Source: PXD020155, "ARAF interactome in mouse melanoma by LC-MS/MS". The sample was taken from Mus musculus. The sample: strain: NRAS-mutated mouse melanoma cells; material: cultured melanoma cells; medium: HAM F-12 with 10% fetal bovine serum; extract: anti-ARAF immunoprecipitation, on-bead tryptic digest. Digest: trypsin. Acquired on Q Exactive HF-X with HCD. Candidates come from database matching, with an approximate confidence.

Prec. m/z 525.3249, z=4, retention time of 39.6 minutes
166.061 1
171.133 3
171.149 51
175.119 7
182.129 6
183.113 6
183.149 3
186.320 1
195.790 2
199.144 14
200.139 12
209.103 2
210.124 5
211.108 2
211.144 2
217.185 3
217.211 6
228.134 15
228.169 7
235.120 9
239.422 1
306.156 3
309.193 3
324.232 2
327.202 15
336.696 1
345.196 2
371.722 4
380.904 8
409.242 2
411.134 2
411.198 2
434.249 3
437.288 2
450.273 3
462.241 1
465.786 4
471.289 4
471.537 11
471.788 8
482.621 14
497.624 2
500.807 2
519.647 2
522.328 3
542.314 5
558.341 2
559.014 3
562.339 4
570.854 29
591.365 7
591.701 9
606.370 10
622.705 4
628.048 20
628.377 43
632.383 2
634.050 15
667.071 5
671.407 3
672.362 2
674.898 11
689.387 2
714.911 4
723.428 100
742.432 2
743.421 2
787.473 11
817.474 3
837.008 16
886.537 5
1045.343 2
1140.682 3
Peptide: VVQVVKPHAPLIKFPNRR [confident]
Mass error: +0.8 ppm | Intensity explained: 73% | Backbone bonds with an ion: 15 of 17 | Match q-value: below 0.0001 | Order taken from the database: P15-R17
Ions assigned:
mz,ion
175.12,y1
542.31,y4
689.39,y5
345.20,y5^2+
817.47,y6
409.24,y6^2+
465.79,y7^2+
522.33,y8^2+
1140.68,y9
570.85,y9^2+
380.90,y9^3+
606.37,y10^2+
674.90,y11^2+
450.27,y11^3+
723.43,y12^2+
482.62,y12^3+
787.47,y13^2+
837.01,y14^2+
558.34,y14^3+
886.54,y15^2+
591.37,y15^3+
634.05,y16^3+
667.07,y17^3+
199.14,b2
327.20,b3
672.36,y5-17
562.34,y9-17^2+
714.91,y12-17^2+
309.19,b3-18
471.29,b9-17^2+
171.15,a2
183.15,internal PL-28
200.14,internal VQ-28
209.10,internal HA
211.14,internal PL
228.13,internal VQ
228.17,internal VK
235.12,internal PH
306.16,internal PHA
434.25,internal KPHA
591.70,y15^3+ 13C